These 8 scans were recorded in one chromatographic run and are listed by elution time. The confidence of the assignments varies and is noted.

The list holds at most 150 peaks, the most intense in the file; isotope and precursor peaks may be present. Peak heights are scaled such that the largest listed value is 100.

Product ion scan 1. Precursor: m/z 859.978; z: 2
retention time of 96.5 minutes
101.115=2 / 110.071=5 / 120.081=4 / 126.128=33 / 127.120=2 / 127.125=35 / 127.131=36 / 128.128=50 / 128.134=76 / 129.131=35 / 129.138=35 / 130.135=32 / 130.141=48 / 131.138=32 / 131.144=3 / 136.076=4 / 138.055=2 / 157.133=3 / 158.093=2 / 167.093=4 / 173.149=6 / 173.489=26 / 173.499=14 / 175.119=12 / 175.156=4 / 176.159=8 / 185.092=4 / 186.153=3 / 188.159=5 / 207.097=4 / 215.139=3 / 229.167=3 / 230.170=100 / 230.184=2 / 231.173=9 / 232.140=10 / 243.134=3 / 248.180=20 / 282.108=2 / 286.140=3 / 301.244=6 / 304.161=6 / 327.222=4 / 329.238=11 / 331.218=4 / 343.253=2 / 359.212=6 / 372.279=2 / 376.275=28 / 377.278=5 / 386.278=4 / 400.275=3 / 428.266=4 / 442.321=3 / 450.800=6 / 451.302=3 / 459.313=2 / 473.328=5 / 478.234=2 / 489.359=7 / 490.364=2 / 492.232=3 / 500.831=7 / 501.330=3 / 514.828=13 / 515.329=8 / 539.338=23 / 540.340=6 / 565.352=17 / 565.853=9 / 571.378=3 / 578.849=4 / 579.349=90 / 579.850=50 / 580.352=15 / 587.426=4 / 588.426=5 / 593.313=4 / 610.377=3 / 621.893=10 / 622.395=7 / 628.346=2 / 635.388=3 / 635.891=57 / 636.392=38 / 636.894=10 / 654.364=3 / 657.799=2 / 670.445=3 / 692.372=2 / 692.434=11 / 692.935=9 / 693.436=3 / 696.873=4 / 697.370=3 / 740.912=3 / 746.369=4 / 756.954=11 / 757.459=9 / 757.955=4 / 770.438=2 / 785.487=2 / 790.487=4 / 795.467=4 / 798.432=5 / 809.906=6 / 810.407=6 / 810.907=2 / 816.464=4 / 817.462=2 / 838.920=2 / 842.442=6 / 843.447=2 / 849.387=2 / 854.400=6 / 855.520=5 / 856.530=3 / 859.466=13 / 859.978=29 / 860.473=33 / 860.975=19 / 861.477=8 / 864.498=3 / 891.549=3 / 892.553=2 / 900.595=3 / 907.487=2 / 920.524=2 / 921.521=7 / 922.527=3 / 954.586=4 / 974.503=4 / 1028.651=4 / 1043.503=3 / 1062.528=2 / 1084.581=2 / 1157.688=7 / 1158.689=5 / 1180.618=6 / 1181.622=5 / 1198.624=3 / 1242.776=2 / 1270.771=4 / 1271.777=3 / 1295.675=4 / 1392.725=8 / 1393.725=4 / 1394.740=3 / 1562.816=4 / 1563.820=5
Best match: (tmt)-PPPGGYGPIDYK(tmt)
Confidence: 0.90
Next best: none in contention
Share of listed intensity explained: 49%
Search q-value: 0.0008
Cleavage: one end was not made by the enzyme
Peak annotations:
- y1, 376.275
- y2, 539.338
- y3, 654.364
- y5, 864.498
- y6, 921.521
- y7, 1084.581
- y9, 1198.624
- y10, 1295.675
- y11, 1392.725
- y11(2+), 696.873
- b1, 327.222
- b6, 798.432
- b10, 1180.618
- a6, 770.438
- prec(2+), 859.978
- immonium Y, 136.076
- cleaved tag, 230.170
- reporter ion, 126.128
- reporter ion, 127.120
- reporter ion, 127.125
- reporter ion, 127.131
- reporter ion, 128.128
- reporter ion, 128.134
- reporter ion, 129.131
- reporter ion, 129.138
- reporter ion, 130.135
- reporter ion, 130.141
- reporter ion, 131.138
- reporter ion, 131.144
- cleaved tag iso1, 231.173
- y1 iso1, 377.278
- y2 iso1, 540.340
- y11(2+) iso1, 697.370
- prec(2+) iso1, 860.473
- prec(2+) iso2, 860.975
- prec(2+) iso3, 861.477
- y6 iso1, 922.527
- b10 iso1, 1181.622
- y11 iso1, 1393.725
- y11 iso2, 1394.740

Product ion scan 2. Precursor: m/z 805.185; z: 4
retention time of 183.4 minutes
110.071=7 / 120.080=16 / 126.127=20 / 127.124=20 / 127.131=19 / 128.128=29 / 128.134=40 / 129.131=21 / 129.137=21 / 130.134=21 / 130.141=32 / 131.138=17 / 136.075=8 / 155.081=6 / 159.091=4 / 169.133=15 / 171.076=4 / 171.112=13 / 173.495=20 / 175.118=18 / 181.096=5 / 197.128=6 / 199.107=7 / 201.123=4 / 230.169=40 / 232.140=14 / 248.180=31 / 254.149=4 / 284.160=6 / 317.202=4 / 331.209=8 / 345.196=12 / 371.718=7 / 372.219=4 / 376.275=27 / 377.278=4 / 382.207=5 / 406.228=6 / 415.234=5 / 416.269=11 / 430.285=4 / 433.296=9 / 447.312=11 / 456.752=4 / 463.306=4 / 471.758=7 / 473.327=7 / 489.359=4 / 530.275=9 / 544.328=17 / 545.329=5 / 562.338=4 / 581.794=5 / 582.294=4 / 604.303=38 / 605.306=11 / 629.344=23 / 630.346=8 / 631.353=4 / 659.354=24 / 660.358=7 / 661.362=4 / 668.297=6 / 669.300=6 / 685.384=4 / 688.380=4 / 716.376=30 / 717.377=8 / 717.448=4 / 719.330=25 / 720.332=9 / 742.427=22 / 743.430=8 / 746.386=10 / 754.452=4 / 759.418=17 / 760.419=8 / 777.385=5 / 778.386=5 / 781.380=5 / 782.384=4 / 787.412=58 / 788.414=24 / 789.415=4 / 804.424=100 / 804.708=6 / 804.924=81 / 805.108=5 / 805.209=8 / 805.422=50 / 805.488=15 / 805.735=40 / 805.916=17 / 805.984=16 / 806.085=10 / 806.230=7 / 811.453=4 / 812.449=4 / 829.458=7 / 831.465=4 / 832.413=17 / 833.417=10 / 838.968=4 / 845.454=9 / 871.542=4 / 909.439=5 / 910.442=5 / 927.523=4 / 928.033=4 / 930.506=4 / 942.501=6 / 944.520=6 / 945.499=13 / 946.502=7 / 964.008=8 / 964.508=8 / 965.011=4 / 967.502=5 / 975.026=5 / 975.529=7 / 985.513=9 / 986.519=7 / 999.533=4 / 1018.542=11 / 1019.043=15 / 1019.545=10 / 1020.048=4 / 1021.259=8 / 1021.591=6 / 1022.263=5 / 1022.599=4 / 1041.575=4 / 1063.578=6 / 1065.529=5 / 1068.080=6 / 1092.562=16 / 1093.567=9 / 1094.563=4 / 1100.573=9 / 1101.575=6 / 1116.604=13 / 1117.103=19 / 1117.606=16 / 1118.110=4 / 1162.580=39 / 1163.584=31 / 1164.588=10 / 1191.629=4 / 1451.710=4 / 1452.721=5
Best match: (tmt)-SVQN(deam)GAPTPVSGEK(tmt)DVVFLIDGSEGVR as its M+1 isotope
Confidence: 0.90
Next best: none in contention
Share of listed intensity explained: 47%
Peak annotations:
- y1, 175.118
- y3, 331.209
- y6, 604.303
- y7, 719.330
- y8, 832.413
- y9, 945.499
- y10, 1092.562
- y11, 1191.629
- y16(2+), 975.026
- y17(2+), 1018.542
- y18(2+), 1068.080
- y19(2+), 1116.604
- y26(3+), 967.502
- b1, 317.202
- b2, 416.269
- b3, 544.328
- b4, 659.354
- b5, 716.376
- b6, 787.412
- b8, 985.513
- b15(2+), 964.008
- b9-NH3, 1065.529
- a5, 688.380
- a6, 759.418
- int PVS, 284.160
- immonium F, 120.080
- cleaved tag, 230.169
- reporter ion, 126.127
- reporter ion, 127.124
- reporter ion, 127.131
- reporter ion, 128.128
- reporter ion, 128.134
- reporter ion, 129.131
- reporter ion, 129.137
- reporter ion, 130.134
- reporter ion, 130.141
- reporter ion, 131.138
- b3 iso1, 545.329
- y6 iso1, 605.306
- b4 iso1, 660.358
- b4 iso2, 661.362
- b5 iso1, 717.377
- y7 iso1, 720.332
- a6 iso1, 760.419
- b6 iso1, 788.414
- b6 iso2, 789.415
- y8 iso1, 833.417
- y9 iso1, 946.502
- b15(2+) iso1, 964.508
- b15(2+) iso2, 965.011
- y16(2+) iso1, 975.529
- b8 iso1, 986.519
- y17(2+) iso1, 1019.043
- y17(2+) iso2, 1019.545
- y17(2+) iso3, 1020.048
- y10 iso1, 1093.567
- y10 iso2, 1094.563
- y19(2+) iso1, 1117.103
- y19(2+) iso2, 1117.606
- y19(2+) iso3, 1118.110

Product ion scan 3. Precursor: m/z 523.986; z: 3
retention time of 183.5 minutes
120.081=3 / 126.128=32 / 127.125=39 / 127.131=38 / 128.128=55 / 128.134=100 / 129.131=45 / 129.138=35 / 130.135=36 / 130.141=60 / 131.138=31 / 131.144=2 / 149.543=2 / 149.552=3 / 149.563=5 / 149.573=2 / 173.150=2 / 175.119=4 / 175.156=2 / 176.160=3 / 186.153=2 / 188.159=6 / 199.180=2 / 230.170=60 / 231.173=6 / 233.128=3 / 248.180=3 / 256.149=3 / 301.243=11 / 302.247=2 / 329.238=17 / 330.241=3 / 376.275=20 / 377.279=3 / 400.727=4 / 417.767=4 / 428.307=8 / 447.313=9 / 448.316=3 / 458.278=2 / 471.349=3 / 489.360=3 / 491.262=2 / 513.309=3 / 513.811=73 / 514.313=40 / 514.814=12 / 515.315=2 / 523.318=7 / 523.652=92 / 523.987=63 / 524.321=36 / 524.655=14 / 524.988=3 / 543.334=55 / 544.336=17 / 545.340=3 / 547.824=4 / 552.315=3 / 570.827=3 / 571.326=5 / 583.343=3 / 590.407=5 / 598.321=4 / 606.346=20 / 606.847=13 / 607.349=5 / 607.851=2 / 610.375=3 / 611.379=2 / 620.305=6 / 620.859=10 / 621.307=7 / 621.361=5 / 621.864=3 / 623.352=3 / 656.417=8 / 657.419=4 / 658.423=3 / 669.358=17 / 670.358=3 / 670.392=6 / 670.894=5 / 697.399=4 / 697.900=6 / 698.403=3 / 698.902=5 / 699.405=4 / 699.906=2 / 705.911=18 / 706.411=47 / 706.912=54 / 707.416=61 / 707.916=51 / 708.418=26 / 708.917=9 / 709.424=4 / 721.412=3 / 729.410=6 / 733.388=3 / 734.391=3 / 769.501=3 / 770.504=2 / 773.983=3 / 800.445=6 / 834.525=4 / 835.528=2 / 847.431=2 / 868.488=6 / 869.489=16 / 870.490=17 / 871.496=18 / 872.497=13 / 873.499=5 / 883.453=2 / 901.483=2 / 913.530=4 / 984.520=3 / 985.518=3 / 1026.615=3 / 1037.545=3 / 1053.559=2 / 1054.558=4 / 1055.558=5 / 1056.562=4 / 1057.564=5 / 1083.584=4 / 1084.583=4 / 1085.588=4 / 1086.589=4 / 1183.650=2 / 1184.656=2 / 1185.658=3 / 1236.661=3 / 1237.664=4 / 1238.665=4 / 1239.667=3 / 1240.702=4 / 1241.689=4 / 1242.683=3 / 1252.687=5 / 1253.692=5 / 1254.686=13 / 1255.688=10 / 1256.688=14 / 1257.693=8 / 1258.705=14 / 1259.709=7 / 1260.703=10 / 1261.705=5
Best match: (tmt)-VVDQAQRRVLR as its M+1 isotope
Confidence: 0.65
Next best: none in contention
Peak annotations:
- y1, 175.119
- y8, 1026.615
- y8(2+), 513.811
- y9(2+), 571.326
- y10, 1240.702
- y10(2+), 620.859
- b1, 329.238
- b2, 428.307
- b3, 543.334
- b6, 870.490
- b8-NH3(2+), 583.343
- a1, 301.243
- prec(3+), 523.652
- cleaved tag, 230.170
- reporter ion, 126.128
- reporter ion, 127.125
- reporter ion, 127.131
- reporter ion, 128.128
- reporter ion, 128.134
- reporter ion, 129.131
- reporter ion, 129.138
- reporter ion, 130.135
- reporter ion, 130.141
- reporter ion, 131.138
- reporter ion, 131.144
- cleaved tag iso1, 231.173
- a1 iso1, 302.247
- b1 iso1, 330.241
- y8(2+) iso1, 514.313
- y8(2+) iso2, 514.814
- y8(2+) iso3, 515.315
- prec(3+) iso1, 523.987
- prec(3+) iso2, 524.321
- prec(3+) iso3, 524.655
- b3 iso1, 544.336
- b3 iso2, 545.340
- y10(2+) iso1, 621.361
- y10(2+) iso2, 621.864
- b6 iso1, 871.496
- b6 iso2, 872.497
- b6 iso3, 873.499

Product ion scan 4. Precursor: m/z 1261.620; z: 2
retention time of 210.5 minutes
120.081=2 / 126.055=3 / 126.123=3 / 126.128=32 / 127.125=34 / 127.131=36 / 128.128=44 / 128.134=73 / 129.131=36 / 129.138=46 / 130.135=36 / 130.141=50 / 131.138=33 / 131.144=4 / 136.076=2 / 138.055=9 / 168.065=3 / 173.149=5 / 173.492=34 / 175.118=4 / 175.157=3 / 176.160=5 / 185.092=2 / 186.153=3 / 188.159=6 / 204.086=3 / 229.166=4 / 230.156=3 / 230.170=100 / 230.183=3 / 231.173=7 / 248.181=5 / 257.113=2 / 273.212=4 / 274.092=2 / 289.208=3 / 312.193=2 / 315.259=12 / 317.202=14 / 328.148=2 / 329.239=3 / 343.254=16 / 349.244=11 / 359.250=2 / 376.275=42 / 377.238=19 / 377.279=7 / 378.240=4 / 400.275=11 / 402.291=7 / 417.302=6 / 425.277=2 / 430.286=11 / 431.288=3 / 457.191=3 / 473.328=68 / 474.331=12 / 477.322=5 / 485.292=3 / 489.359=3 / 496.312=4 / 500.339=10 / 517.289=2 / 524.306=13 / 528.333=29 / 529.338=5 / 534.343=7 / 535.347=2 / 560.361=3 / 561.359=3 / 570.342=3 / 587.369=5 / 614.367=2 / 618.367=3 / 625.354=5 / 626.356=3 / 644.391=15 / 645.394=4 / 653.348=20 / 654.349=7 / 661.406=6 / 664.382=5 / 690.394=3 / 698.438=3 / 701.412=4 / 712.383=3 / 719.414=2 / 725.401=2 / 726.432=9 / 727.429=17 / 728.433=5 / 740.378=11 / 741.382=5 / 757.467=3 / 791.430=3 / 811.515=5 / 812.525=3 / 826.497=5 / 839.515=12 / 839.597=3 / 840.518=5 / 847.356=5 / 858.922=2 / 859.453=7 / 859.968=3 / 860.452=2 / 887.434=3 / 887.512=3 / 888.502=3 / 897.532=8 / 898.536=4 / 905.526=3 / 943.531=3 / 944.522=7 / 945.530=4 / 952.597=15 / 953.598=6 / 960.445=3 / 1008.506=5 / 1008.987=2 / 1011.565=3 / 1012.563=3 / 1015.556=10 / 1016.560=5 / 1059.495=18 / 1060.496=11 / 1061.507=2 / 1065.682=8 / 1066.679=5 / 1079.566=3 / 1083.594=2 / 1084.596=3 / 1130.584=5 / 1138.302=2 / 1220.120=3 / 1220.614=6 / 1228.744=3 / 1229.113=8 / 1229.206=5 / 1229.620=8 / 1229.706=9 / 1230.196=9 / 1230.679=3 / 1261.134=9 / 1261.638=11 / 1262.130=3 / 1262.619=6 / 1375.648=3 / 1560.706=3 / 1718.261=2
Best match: unidentified

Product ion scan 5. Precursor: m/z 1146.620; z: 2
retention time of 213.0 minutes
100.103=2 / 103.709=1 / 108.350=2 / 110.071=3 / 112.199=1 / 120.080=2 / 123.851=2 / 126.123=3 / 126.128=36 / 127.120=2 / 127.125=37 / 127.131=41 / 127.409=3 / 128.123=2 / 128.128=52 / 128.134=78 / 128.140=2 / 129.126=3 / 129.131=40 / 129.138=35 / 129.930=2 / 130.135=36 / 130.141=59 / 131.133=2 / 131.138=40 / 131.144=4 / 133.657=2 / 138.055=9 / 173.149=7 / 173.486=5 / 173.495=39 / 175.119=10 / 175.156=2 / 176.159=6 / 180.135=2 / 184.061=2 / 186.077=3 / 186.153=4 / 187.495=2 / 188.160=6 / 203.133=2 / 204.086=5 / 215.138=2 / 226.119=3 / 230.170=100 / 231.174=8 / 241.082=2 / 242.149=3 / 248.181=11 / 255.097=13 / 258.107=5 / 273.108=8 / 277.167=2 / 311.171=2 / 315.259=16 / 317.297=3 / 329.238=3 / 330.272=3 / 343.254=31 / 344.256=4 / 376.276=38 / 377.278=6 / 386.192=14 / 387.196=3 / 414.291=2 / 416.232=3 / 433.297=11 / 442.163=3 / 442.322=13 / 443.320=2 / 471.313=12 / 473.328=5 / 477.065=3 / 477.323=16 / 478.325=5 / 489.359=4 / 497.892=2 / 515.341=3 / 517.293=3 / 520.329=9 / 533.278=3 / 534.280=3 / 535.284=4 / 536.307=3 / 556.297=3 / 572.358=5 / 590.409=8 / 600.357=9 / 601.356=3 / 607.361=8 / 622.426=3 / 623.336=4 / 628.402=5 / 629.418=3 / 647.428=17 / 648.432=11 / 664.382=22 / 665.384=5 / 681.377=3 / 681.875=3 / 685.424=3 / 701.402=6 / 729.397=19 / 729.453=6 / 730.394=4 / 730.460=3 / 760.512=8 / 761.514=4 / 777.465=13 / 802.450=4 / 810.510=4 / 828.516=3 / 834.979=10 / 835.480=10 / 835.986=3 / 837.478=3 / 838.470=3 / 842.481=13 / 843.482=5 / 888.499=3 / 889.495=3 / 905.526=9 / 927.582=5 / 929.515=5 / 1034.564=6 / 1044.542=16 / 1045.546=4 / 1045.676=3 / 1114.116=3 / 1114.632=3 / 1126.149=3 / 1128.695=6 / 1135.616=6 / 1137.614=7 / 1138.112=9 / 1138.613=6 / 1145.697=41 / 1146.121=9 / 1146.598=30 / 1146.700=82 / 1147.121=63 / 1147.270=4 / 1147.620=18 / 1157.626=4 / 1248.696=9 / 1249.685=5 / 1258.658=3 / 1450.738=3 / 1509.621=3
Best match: (tmt)-LQEEISDLTEQLGSSGK(tmt)
Confidence: 0.99
Next best: none in contention
Share of listed intensity explained: 57%
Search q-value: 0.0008
Cleavage: one end was not made by the enzyme
Peak annotations:
- y1, 376.276
- y2, 433.297
- y3, 520.329
- y4, 607.361
- y5, 664.382
- y6, 777.465
- y7, 905.526
- y8, 1034.564
- y9, 1135.616
- y10, 1248.696
- b1, 343.254
- b2, 471.313
- b3, 600.357
- b4, 729.397
- b5, 842.481
- b6, 929.515
- b7, 1044.542
- b8, 1157.626
- y7-NH3, 888.499
- a1, 315.259
- a2, 443.320
- a3, 572.358
- a4, 701.402
- prec-H2O(2+), 1137.614
- cleaved tag, 230.170
- reporter ion, 126.123
- reporter ion, 126.128
- reporter ion, 127.120
- reporter ion, 127.125
- reporter ion, 127.131
- reporter ion, 128.123
- reporter ion, 128.128
- reporter ion, 128.134
- reporter ion, 128.140
- reporter ion, 129.126
- reporter ion, 129.131
- reporter ion, 129.138
- reporter ion, 130.135
- reporter ion, 130.141
- reporter ion, 131.133
- reporter ion, 131.138
- reporter ion, 131.144
- cleaved tag iso1, 231.174
- b1 iso1, 344.256
- y1 iso1, 377.278
- b3 iso1, 601.356
- y5 iso1, 665.384
- b4 iso1, 730.394
- b5 iso1, 843.482
- y7-NH3 iso1, 889.495
- b7 iso1, 1045.546
- prec-H2O(2+) iso1, 1138.112
- prec-H2O(2+) iso2, 1138.613

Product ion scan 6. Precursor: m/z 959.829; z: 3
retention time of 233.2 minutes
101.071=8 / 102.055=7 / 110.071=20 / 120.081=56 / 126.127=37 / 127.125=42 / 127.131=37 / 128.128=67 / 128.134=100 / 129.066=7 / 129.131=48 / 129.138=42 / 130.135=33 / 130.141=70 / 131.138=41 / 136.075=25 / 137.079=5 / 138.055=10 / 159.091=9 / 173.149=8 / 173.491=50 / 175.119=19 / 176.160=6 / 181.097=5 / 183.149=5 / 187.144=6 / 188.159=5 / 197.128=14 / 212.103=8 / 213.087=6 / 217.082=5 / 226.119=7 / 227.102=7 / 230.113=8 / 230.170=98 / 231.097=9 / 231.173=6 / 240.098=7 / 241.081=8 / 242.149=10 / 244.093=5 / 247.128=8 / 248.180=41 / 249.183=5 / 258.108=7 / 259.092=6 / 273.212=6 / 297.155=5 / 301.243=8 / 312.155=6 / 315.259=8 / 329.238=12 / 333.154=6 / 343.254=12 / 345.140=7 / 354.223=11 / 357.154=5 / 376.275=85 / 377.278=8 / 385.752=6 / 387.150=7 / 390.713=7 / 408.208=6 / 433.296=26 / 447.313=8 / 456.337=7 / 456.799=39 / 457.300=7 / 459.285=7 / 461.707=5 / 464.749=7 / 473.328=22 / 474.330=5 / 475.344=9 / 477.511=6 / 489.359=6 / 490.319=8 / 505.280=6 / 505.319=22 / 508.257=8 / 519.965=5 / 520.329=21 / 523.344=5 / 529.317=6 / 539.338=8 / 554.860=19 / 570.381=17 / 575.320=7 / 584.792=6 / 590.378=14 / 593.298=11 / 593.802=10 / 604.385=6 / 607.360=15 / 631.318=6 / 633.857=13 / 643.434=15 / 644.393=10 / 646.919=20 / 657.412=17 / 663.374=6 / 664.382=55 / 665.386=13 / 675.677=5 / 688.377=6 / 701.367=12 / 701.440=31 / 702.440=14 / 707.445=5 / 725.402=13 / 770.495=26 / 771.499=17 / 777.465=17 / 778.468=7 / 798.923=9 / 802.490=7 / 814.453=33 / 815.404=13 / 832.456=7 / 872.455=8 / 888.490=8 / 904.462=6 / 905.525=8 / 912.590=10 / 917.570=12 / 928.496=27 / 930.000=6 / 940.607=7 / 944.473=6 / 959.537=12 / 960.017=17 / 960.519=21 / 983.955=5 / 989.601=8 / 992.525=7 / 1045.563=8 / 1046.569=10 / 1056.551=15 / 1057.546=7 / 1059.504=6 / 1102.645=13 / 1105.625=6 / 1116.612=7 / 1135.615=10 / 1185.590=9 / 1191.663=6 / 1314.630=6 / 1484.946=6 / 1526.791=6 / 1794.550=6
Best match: (tmt)-ENK(succ)NLQEEISDLTEQLGSSGK(tmt)
Confidence: 0.90
Next best: none in contention
Share of listed intensity explained: 46%
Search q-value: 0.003
Peak annotations:
- y1, 376.275
- y2, 433.296
- y3, 520.329
- y4, 607.360
- y5, 664.382
- y6, 777.465
- y7, 905.525
- y9, 1135.615
- b3, 701.367
- b4, 815.404
- b4(2+), 408.208
- b5, 928.496
- b5(2+), 464.749
- b6, 1056.551
- b7, 1185.590
- b7(2+), 593.298
- b8, 1314.630
- y7-NH3, 888.490
- b7-NH3(2+), 584.792
- int QEE, 387.150
- immonium Q, 101.071
- immonium E, 102.055
- cleaved tag, 230.170
- reporter ion, 126.127
- reporter ion, 127.125
- reporter ion, 127.131
- reporter ion, 128.128
- reporter ion, 128.134
- reporter ion, 129.131
- reporter ion, 129.138
- reporter ion, 130.135
- reporter ion, 130.141
- reporter ion, 131.138
- cleaved tag iso1, 231.173
- y1 iso1, 377.278
- b7(2+) iso1, 593.802
- y5 iso1, 665.386
- y6 iso1, 778.468
- b6 iso1, 1057.546

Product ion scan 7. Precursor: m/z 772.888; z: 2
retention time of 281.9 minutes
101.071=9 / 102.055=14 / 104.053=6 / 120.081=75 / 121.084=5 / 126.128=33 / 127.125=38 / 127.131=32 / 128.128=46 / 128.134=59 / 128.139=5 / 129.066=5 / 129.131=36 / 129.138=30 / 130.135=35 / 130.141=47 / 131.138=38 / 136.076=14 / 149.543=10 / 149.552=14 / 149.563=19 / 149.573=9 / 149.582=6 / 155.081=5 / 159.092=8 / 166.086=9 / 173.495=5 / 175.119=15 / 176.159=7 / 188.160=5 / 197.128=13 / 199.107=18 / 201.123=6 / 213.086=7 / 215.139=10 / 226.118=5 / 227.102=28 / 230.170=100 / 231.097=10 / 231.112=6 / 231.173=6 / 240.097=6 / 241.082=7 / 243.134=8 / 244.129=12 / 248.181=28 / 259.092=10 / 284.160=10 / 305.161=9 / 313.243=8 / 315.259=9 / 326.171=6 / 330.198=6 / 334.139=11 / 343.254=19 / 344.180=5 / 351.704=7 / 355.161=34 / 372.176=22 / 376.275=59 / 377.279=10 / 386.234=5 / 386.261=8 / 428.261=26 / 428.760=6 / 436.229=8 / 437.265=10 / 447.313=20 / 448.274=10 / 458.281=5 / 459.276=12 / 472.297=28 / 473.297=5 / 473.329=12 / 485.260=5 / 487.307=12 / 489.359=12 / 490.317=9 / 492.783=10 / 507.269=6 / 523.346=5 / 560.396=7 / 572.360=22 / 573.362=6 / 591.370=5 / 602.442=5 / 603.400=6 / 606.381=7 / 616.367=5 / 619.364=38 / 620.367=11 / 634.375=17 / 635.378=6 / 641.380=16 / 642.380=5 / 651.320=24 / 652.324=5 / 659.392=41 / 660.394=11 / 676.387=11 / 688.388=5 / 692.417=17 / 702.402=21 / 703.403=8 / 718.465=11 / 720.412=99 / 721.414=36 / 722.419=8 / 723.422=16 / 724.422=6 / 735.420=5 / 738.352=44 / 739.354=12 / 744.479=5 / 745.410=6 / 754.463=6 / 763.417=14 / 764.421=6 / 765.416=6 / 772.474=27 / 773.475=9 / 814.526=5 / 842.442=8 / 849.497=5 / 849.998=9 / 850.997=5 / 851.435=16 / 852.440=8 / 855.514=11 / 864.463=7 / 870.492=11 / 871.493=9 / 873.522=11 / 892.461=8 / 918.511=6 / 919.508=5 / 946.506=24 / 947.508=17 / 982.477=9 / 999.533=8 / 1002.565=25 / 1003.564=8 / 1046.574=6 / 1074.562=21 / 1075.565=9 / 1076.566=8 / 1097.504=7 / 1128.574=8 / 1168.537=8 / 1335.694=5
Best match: (tmt)-FADMLSGSAGGFR
Confidence: 0.98
Next best: none in contention
Share of listed intensity explained: 34%
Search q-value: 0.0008
Cleavage: one end was not made by the enzyme
Peak annotations:
- y1, 175.119
- y4, 436.229
- y5, 507.269
- y7, 651.320
- y8, 738.352
- y9, 851.435
- y10, 982.477
- y11, 1097.504
- y12, 1168.537
- b2, 448.274
- y2-NH3, 305.161
- immonium M, 104.053
- immonium F, 120.081
- cleaved tag, 230.170
- reporter ion, 126.128
- reporter ion, 127.125
- reporter ion, 127.131
- reporter ion, 128.128
- reporter ion, 128.134
- reporter ion, 128.139
- reporter ion, 129.131
- reporter ion, 129.138
- reporter ion, 130.135
- reporter ion, 130.141
- reporter ion, 131.138
- immonium F iso1, 121.084
- cleaved tag iso1, 231.173
- y7 iso1, 652.324
- y8 iso1, 739.354
- y9 iso1, 852.440

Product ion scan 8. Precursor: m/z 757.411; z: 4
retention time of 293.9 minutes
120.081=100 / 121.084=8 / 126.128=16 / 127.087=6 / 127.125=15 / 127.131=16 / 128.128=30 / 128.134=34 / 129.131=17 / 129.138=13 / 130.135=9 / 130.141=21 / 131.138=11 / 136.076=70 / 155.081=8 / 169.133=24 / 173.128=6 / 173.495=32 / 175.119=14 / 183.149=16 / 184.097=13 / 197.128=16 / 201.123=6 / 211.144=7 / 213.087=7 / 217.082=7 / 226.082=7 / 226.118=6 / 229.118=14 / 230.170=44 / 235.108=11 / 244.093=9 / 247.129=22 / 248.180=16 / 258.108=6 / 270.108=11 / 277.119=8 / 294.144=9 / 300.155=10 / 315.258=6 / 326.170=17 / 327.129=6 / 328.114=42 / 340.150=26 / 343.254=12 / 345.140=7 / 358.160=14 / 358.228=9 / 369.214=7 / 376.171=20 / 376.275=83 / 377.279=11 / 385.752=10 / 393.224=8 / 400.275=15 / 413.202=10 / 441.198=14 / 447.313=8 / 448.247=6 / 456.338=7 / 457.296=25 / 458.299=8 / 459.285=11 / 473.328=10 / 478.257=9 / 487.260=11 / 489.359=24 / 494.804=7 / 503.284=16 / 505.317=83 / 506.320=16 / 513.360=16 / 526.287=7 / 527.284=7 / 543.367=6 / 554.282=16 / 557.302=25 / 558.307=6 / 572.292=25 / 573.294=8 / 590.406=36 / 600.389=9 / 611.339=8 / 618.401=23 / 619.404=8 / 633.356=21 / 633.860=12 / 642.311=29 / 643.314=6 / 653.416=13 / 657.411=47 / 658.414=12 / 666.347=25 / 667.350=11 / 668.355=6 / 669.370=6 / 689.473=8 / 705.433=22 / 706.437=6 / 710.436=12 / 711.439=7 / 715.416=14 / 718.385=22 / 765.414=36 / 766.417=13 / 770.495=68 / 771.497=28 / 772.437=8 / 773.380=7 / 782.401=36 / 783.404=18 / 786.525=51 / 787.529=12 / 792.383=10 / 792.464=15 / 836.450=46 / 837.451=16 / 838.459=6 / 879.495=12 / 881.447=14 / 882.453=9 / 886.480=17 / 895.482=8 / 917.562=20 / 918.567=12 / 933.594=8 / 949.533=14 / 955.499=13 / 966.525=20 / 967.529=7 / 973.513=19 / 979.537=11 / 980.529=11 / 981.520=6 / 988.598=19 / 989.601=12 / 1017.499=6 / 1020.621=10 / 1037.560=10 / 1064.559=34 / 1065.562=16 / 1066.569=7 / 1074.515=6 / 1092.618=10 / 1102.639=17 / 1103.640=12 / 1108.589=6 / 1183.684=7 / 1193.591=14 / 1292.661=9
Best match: (tmt)-QVPVGPDGLPLLDGGPPLGPFTDGPLDR as its M+1 isotope
Confidence: 0.80
Next best: none in contention
Peak annotations:
- y1, 175.119
- y5, 557.302
- y7, 773.380
- y9, 1017.499
- y10, 1074.515
- b1, 358.228
- b2, 457.296
- b4, 653.416
- b5, 710.436
- b8, 979.537
- b9, 1092.618
- immonium F, 120.081
- cleaved tag, 230.170
- reporter ion, 126.128
- reporter ion, 127.125
- reporter ion, 127.131
- reporter ion, 128.128
- reporter ion, 128.134
- reporter ion, 129.131
- reporter ion, 129.138
- reporter ion, 130.135
- reporter ion, 130.141
- reporter ion, 131.138
- immonium F iso1, 121.084
- b2 iso1, 458.299
- y5 iso1, 558.307
- b5 iso1, 711.439

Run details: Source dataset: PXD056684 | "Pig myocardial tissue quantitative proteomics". The sample under study is from Sus scrofa domesticus. The study asks how low cumulative doses of doxorubicin affect the myocardium of pigs with pre-existing left ventricular pressure overload from aortic banding. Sixteen pigs were split into control, doxorubicin, banding and banding plus doxorubicin groups, and the heart tissue was analysed by TMT10plex quantitative proteomics, with groups mixed within each multiplex run. The peptides result from digestion with trypsin. Mass spectrometer: Orbitrap Fusion. Fragmentation method: HCD.